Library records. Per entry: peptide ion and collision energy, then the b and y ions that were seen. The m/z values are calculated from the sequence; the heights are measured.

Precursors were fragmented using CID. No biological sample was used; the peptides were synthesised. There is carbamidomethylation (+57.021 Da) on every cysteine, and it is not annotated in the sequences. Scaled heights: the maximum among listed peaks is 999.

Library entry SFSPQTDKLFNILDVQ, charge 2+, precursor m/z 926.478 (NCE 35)
(322.140 7) (b3)
(361.172 42) (y3)
(419.193 1) (b4)
(446.214 1) (b8++)
(474.256 126) (y4)
(545.319 18) (y9++)
(547.251 14) (b5)
(576.290 2) (b10++)
(587.340 41) (y5)
(633.312 12) (b11++)
(648.299 11) (b6)
(653.356 3) (y11++)
(689.854 95) (b12++)
(701.383 80) (y6)
(717.385 14) (y12++)
(746.396 69) (b13++)
(763.326 41) (b7)
(765.912 367) (y13++)
(803.909 583) (b14++)
(809.428 177) (y14++)
(848.451 58) (y7)
(853.443 999) (b15++)
(891.421 56) (b8)
(961.535 16) (y8)
(1004.505 130) (b9)
(1089.630 37) (y9)
(1151.573 262) (b10)
(1204.657 30) (y10)
(1265.616 114) (b11)
(1305.705 30) (y11)
(1378.700 340) (b12)
(1433.763 3) (y12)
(1491.784 251) (b13)
(1530.816 15) (y13)
(1606.811 139) (b14)
(1617.848 2) (y14)
(1705.880 66) (b15)

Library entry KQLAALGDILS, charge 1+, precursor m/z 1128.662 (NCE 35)
(370.245 10) (b3)
(441.282 21) (b4)
(447.245 1) (y4)
(504.266 2) (y5)
(512.319 62) (b5)
(617.350 12) (y6)
(625.403 134) (b6)
(682.425 44) (b7)
(688.388 20) (y7)
(759.425 14) (y8)
(797.452 282) (b8)
(872.509 18) (y9)
(910.536 617) (b9)
(1000.567 27) (y10)
(1023.620 999) (b10)

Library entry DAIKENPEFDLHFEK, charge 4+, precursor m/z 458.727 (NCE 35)
(147.113 15) (y1)
(187.071 225) (b2)
(187.432 225) (y4+++)
(212.116 14) (y3++)
(225.127 6) (y5+++)
(263.469 20) (y6+++)
(276.155 5) (y2)
(279.150 2) (b5++)
(280.645 13) (y4++)
(300.155 62) (b3)
(312.492 14) (y7+++)
(336.172 24) (b6++)
(337.187 405) (y5++)
(355.506 53) (y8+++)
(384.698 31) (b7++)
(387.857 999) (y9+++)
(423.224 59) (y3)
(425.872 28) (y10+++)
(428.250 21) (b4)
(449.219 79) (b8++)
(468.235 559) (y7++)
(468.886 559) (y11+++)
(470.561 10) (b12+++)
(519.584 5) (b13+++)
(522.753 10) (b9++)
(532.756 64) (y8++)
(557.293 25) (b5)
(560.283 18) (y4)
(572.958 45) (y14+++)
(580.267 70) (b10++)
(581.282 273) (y9++)
(638.304 22) (y10++)
(671.336 194) (b6)
(673.367 42) (y5)
(702.825 53) (y11++)
(705.338 6) (b12++)
(766.873 7) (y12++)
(768.389 3) (b7)
(788.394 7) (y6)
(823.415 1) (y13++)
(843.394 4) (b14++)
(858.933 1) (y14++)
(897.431 9) (b8)
(935.462 8) (y7)
(1159.527 1) (b10)
(1161.557 1) (y9)

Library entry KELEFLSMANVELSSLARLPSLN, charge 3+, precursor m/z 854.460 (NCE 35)
(246.145 3) (y2)
(258.145 1) (b2)
(324.174 2) (b5++)
(333.177 4) (y3)
(350.211 1) (y6++)
(371.229 5) (b3)
(424.232 4) (b7++)
(430.230 168) (y4)
(442.272 7) (y8++)
(500.271 13) (b4)
(525.270 11) (b9++)
(529.304 7) (y10++)
(543.314 82) (y5)
(582.292 9) (b10++)
(585.846 15) (y11++)
(631.826 15) (b11++)
(647.340 14) (b5)
(650.367 14) (y12++)
(696.347 38) (b12++)
(699.415 98) (y6)
(752.889 95) (b13++)
(760.424 46) (b6)
(770.452 205) (y7)
(792.441 33) (y15++)
(796.405 118) (b14++)
(839.921 67) (b15++)
(847.456 3) (b7)
(883.536 41) (y8)
(896.464 95) (b16++)
(901.477 20) (y17++)
(931.982 88) (b17++)
(958.019 12) (y18++)
(970.568 102) (y9)
(978.496 23) (b8)
(1010.033 304) (b18++)
(1031.554 15) (y19++)
(1049.534 20) (b9)
(1057.600 70) (y10)
(1066.575 999) (b19++)
(1115.101 36) (b20++)
(1152.617 26) (y21++)
(1158.617 95) (b21++)
(1163.577 8) (b10)
(1170.684 10) (y11)
(1215.159 67) (b22++)
(1262.645 7) (b11)
(1299.727 8) (y12)
(1391.688 8) (b12)
(1398.795 1) (y13)
(1504.772 7) (b13)
(1591.804 3) (b14)
(1678.836 2) (b15)

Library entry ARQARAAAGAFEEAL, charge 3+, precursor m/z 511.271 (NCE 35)
(203.139 26) (y2)
(214.124 1) (b4++)
(228.146 1) (b2)
(292.175 1) (b5++)
(327.693 1) (b6++)
(332.182 10) (y3)
(356.204 1) (b3)
(363.212 3) (b7++)
(398.730 3) (b8++)
(427.241 1) (b4)
(461.224 4) (y4)
(462.760 22) (b10++)
(536.294 36) (b11++)
(583.342 1) (b5)
(600.815 94) (b12++)
(608.293 6) (y5)
(652.833 17) (y13++)
(654.379 1) (b6)
(665.337 269) (b13++)
(679.330 1) (y6)
(700.855 999) (b14++)
(725.417 1) (b7)
(730.884 1) (y14++)
(736.351 1) (y7)
(796.454 1) (b8)
(807.388 1) (y8)
(924.512 1) (b10)
(949.463 1) (y10)